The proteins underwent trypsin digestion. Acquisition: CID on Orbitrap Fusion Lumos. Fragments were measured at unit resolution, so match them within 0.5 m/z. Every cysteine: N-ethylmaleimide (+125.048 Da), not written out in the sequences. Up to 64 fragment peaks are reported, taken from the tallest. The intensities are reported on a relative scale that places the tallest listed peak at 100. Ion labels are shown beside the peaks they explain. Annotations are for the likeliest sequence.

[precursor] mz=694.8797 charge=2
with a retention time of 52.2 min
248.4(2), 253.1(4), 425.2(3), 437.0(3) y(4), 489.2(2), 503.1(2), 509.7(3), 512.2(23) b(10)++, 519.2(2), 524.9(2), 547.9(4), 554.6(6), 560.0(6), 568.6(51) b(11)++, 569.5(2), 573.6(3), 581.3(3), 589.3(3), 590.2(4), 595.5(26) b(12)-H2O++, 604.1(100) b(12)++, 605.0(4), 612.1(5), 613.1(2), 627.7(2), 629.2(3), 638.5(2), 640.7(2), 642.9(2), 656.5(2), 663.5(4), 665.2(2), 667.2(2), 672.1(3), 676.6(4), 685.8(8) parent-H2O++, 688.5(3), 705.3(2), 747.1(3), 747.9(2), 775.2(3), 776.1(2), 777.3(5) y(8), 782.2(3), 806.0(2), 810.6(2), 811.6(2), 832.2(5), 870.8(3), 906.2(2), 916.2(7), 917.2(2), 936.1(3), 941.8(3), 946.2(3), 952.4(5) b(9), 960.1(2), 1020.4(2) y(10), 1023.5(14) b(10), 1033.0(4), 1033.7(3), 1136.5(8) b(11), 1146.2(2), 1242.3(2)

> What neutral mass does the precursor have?
It is 1387.745 Da, since (m/z − 1.00728) × 2 gives that value.

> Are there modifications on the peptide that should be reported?
Nope.

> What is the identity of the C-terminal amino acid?
Tyrosine (Y)

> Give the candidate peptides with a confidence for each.
- RIVNEPTAAALAY (prob. 0.99)

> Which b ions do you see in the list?
b9, b10, b11 and b12.

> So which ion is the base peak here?
That peak, m/z 604.1, is b(12)++: the first 12 residues (RIVNEPTAAALA), charge 2+.